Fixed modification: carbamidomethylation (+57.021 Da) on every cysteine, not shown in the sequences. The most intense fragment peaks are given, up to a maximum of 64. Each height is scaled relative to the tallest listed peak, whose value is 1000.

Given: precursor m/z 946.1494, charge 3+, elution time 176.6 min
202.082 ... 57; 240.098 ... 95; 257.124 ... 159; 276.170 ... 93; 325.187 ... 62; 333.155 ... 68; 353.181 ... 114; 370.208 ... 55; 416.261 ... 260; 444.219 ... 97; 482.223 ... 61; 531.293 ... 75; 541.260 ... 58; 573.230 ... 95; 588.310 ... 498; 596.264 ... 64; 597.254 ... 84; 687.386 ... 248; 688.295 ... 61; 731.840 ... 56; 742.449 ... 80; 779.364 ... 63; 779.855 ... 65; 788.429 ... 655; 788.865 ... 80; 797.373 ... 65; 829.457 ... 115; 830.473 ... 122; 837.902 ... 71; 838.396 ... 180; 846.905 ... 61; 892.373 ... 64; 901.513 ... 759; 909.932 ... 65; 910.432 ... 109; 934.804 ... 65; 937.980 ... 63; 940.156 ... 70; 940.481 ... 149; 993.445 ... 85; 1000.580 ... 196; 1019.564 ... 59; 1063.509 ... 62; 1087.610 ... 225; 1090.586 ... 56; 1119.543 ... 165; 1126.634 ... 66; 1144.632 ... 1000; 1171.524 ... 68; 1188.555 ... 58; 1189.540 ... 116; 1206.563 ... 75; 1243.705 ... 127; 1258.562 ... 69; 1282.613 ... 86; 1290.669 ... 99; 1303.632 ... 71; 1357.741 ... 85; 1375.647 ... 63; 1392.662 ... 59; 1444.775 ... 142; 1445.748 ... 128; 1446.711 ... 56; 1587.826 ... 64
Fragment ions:
m/z 416.261: y4
m/z 531.293: y5 +D
m/z 588.310: y6 +G
m/z 788.429: y8 +TV
m/z 901.513: y9 +L
m/z 1000.580: y10 +V
m/z 1087.610: y11 +S
m/z 1144.632: y12 +G
m/z 1243.705: y13 +V
m/z 1357.741: y14 +N
m/z 1444.775: y15 +S
m/z 1290.669: y25^2
m/z 257.124: b2 +QQ
m/z 370.208: b3 +I
m/z 892.373: b7
m/z 1206.563: b10 +KSV
m/z 1392.662: b12 +SV
m/z 797.373: b14^2 +SN
m/z 846.905: b15^2 +V
m/z 240.098: b2-NH3
m/z 353.181: b3-NH3
m/z 482.223: b4-NH3
m/z 596.264: b5-H2O
m/z 597.254: b5-NH3
m/z 1188.555: b10-H2O
m/z 1189.540: b10-NH3
m/z 1375.647: b12-NH3
m/z 731.840: b13-NH3^2
m/z 788.865: b14-NH3^2
m/z 837.902: b15-H2O^2
m/z 838.396: b15-NH3^2
m/z 909.932: b17-H2O^2
m/z 940.481: prec-NH3^3
m/z 202.082: internal-SN
m/z 910.432: b17-H2O^2 13C
Putative peptide: QQIEDYDKSVSVSNVGSVLTVGDGIAR
Conf.: high
Modified residues: none; Precursor mass error: +0.5 ppm; Matched intensity: 71%; Bonds covered: 15 of 26; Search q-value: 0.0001; Order not fixed by the main ion series: E4-D7, K8-V10, S11-V12, T20-V21, G24-R27

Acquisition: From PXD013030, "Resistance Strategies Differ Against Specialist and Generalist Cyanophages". Experimental condition: organism: Synechococcus; treatment: cyanophage infection. Proteins were digested with trypsin. Instrument: Q Exactive; fragmentation: HCD.